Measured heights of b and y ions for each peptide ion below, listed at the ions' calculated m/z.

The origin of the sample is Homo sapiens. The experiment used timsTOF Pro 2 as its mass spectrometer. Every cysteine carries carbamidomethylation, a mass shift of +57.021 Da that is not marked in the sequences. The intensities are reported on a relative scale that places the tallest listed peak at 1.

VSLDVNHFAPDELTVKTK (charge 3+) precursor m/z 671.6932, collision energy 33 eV
345.231 Th, 0.49 = y6++ | 376.255 Th, 0.32 = y3 | 383.198 Th, 0.33 = b7++ | 415.219 Th, 0.27 = b4 | 456.732 Th, 0.22 = b8++ | 467.266 Th, 0.19 = y8++ | 475.324 Th, 0.30 = y4 | 515.793 Th, 0.64 = y9++ | 540.777 Th, 0.22 = b10++ | 551.311 Th, 0.20 = y10++
576.372 Th, 0.24 = y5 | 598.291 Th, 0.21 = b11++ | 628.330 Th, 0.13 = b6 | 662.812 Th, 0.14 = b12++ | 689.456 Th, 0.30 = y6 | 693.375 Th, 0.18 = y12++ | 719.354 Th, 0.25 = b13++ | 750.396 Th, 0.27 = y13++ | 765.389 Th, 0.15 = b7 | 769.878 Th, 0.19 = b14++
799.930 Th, 0.21 = y14++ | 818.498 Th, 0.24 = y7 | 819.412 Th, 0.16 = b15++ | 857.444 Th, 1.00 = y15++ | 912.457 Th, 0.22 = b8 | 913.986 Th, 0.88 = y16++ | 933.525 Th, 0.32 = y8 | 957.502 Th, 0.99 = y17++ | 983.495 Th, 0.46 = b9 | 1030.578 Th, 0.40 = y9
1101.615 Th, 0.19 = y10 | 1195.574 Th, 0.04 = b11 | 1248.683 Th, 0.12 = y11 | 1324.617 Th, 0.04 = b12 | 1437.701 Th, 0.04 = b13 | 1538.749 Th, 0.20 = b14

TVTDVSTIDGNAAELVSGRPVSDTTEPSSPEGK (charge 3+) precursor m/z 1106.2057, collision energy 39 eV
603.298 Th, 0.19 = b6 | 701.346 Th, 0.47 = y7 | 704.346 Th, 0.39 = b7 | 932.457 Th, 0.41 = b9 | 989.479 Th, 0.27 = b10 | 1107.548 Th, 1.00 = y22++ | 1164.569 Th, 0.37 = y23++ | 1193.080 Th, 0.63 = y24++ | 1193.590 Th, 0.57 = b24++ | 1250.594 Th, 0.46 = y25++

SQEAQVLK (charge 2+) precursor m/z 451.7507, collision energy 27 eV
216.098 Th, 0.06 = b2 | 260.197 Th, 0.11 = y2 | 345.140 Th, 0.13 = b3 | 359.265 Th, 0.12 = y3 | 416.178 Th, 0.17 = b4 | 487.324 Th, 0.13 = y4 | 544.236 Th, 0.08 = b5 | 558.361 Th, 0.58 = y5 | 643.305 Th, 0.07 = b6 | 687.404 Th, 1.00 = y6
815.462 Th, 0.08 = y7

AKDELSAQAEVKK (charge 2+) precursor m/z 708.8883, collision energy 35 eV
444.209 Th, 0.17 = b4 | 860.484 Th, 0.67 = y8 | 973.568 Th, 0.14 = y9 | 1043.500 Th, 0.29 = b10 | 1102.610 Th, 0.14 = y10 | 1217.637 Th, 0.14 = y11 | 1270.664 Th, 1.00 = b12

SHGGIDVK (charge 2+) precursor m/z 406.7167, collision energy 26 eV
225.098 Th, 0.28 = b2 | 246.181 Th, 0.52 = y2 | 282.120 Th, 0.19 = b3 | 339.141 Th, 0.34 = b4 | 361.208 Th, 0.16 = y3 | 452.225 Th, 0.21 = b5 | 474.292 Th, 0.14 = y4 | 531.314 Th, 0.19 = y5 | 567.252 Th, 1.00 = b6 | 588.335 Th, 0.81 = y6
666.321 Th, 0.18 = b7 | 725.394 Th, 0.18 = y7

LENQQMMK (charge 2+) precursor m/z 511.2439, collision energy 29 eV
243.134 Th, 0.17 = b2 | 278.153 Th, 0.32 = y2 | 357.177 Th, 0.17 = b3 | 409.194 Th, 0.26 = y3 | 485.235 Th, 0.17 = b4 | 537.252 Th, 0.29 = y4 | 665.311 Th, 0.16 = y5 | 744.334 Th, 0.17 = b6 | 779.354 Th, 1.00 = y6 | 875.375 Th, 0.13 = b7
908.396 Th, 0.41 = y7

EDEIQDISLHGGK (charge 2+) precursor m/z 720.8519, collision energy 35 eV
374.119 Th, 0.16 = b3 | 398.215 Th, 0.81 = y4 | 615.262 Th, 0.37 = b5 | 826.442 Th, 1.00 = y8 | 1043.489 Th, 0.73 = b9 | 1196.627 Th, 0.08 = y11 | 1294.591 Th, 0.41 = b12

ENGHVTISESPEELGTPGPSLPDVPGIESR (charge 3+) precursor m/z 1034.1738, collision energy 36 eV
485.254 Th, 0.65 = y9++ | 633.838 Th, 0.59 = y12++ | 658.352 Th, 0.93 = y6 | 705.313 Th, 0.97 = b13++ | 710.875 Th, 0.98 = y14++ | 751.373 Th, 0.43 = b7 | 757.420 Th, 0.45 = y7 | 790.365 Th, 0.63 = b15++ | 840.889 Th, 0.75 = b16++ | 846.452 Th, 0.41 = y17++
917.926 Th, 0.44 = b18++ | 967.448 Th, 0.67 = b9 | 969.500 Th, 0.36 = y9 | 1009.969 Th, 0.13 = b20++ | 1024.021 Th, 0.56 = y20++ | 1054.480 Th, 0.45 = b10 | 1066.511 Th, 0.77 = b21++ | 1067.537 Th, 1.00 = y21++ | 1082.584 Th, 0.81 = y10 | 1172.551 Th, 0.23 = b23++
1222.085 Th, 0.87 = b24++ | 1232.116 Th, 0.26 = y24++ | 1420.743 Th, 0.49 = y14 | 1680.771 Th, 0.39 = b16

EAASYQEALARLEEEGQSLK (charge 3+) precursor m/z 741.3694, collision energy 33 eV
201.087 Th, 0.81 = b2 | 260.197 Th, 0.58 = y2 | 272.124 Th, 0.40 = b3 | 347.229 Th, 0.42 = y3 | 359.156 Th, 0.15 = b4 | 395.701 Th, 0.42 = y7++ | 460.222 Th, 0.37 = y8++ | 516.764 Th, 0.49 = y9++ | 522.219 Th, 0.57 = b5 | 532.309 Th, 0.17 = y5
594.815 Th, 0.39 = y10++ | 595.794 Th, 0.36 = b11++ | 630.333 Th, 0.40 = y11++ | 650.278 Th, 0.27 = b6 | 652.336 Th, 0.55 = b12++ | 661.352 Th, 0.42 = y6 | 686.875 Th, 0.78 = y12++ | 716.857 Th, 0.42 = b13++ | 722.394 Th, 0.54 = y13++ | 779.321 Th, 0.53 = b7
786.915 Th, 0.76 = y14++ | 790.394 Th, 0.48 = y7 | 850.944 Th, 1.00 = y15++ | 874.410 Th, 0.29 = b16++ | 919.437 Th, 0.15 = y8 | 932.476 Th, 0.47 = y16++ | 963.442 Th, 0.21 = b9 | 975.992 Th, 0.97 = y17++ | 1011.511 Th, 0.83 = y18++ | 1032.521 Th, 0.40 = y9
1034.479 Th, 0.19 = b10 | 1047.029 Th, 0.47 = y19++ | 1259.659 Th, 0.15 = y11 | 1303.664 Th, 0.19 = b12 | 1372.743 Th, 0.36 = y12